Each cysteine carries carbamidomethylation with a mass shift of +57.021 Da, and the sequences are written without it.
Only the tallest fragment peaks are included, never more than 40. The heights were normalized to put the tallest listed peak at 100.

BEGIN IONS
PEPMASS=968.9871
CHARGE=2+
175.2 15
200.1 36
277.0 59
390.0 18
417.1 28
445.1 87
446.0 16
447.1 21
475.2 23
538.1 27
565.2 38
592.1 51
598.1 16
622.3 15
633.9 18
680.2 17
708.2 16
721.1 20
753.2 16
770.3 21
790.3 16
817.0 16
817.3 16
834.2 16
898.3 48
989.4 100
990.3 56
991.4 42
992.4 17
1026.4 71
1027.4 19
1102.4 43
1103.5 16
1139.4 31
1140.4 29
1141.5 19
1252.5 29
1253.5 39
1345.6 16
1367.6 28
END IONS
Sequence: NLSQQNLLEQFFNWR, probability 90%
Modified residues: none
Chemical formula: C88H129N25O25
Theoretical neutral mass: 1935.9591 Da
Cleavages seen: 6 of 14
Taxon: Trichodesmium erythraeum
Marked peaks:
| m/z | ion |
|---|---|
| 1026.4 | y7 |
| 200.1 | a2 |
| 1139.4 | y8 |
| 1252.5 | y9 |
| 475.2 | y3 |
| 770.3 | a7 |
| 1027.4 | y7 isotope |
| 622.3 | y4 |
| 175.2 | y1 |

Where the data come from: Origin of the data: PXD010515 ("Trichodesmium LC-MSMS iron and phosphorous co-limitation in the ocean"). Species of origin: Trichodesmium erythraeum IMS101. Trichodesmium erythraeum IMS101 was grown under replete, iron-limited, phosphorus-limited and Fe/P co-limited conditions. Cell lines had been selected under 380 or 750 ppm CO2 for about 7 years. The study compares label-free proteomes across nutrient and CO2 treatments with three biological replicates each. Digestion enzyme: trypsin. For these measurements the instrument was Orbitrap Fusion. Fragment m/z values are accurate only to about 0.5.